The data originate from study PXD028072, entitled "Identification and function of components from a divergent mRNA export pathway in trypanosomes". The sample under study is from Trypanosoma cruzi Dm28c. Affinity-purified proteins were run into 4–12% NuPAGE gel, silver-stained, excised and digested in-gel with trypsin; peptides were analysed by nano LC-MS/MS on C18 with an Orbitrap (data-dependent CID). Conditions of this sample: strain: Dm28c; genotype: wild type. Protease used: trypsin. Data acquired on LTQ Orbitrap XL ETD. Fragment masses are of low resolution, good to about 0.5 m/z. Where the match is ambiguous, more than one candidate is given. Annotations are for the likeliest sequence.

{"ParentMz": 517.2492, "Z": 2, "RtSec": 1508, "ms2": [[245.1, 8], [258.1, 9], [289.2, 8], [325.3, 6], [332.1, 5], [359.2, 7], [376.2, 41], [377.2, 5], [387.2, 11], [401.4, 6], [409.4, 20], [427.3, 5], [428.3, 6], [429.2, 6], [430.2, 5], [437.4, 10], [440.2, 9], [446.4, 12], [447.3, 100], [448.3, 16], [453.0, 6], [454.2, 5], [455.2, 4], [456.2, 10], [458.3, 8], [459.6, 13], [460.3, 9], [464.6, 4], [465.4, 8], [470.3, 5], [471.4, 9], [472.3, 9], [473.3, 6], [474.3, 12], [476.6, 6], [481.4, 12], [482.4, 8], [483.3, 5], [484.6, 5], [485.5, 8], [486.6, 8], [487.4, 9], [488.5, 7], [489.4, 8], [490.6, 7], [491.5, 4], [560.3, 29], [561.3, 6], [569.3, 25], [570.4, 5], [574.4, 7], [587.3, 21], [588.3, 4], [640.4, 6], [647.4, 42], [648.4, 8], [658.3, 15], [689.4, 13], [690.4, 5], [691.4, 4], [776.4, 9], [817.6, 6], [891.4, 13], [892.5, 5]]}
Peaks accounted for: b3 (258.1); y2 (289.2); y3 (376.2); y3 M+1 (377.2); b4 (387.2); y8-H2O 2+ (437.4); y8 2+ (446.4); y4 (447.3); y4 M+1 (448.3); b5-H2O (456.2); b5 (474.3); y5 (560.3); y5 M+1 (561.3); b6-H2O (569.3); b6-H2O M+1 (570.4); b6 (587.3); b6 M+1 (588.3); b7-H2O (640.4); y6 (647.4); y6 M+1 (648.4); b7 (658.3); y7 (776.4); y8 (891.4); y8 M+1 (892.5)
Best match: AADESIASNR (99%)
Mods: none
Chemical formula: C40H68N14O18
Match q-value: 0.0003
Protein: Flagellar attachment zone protein 1 conserved domain-containing protein (TCDM_05004, V5AZQ0)
Protein's organism: Trypanosoma cruzi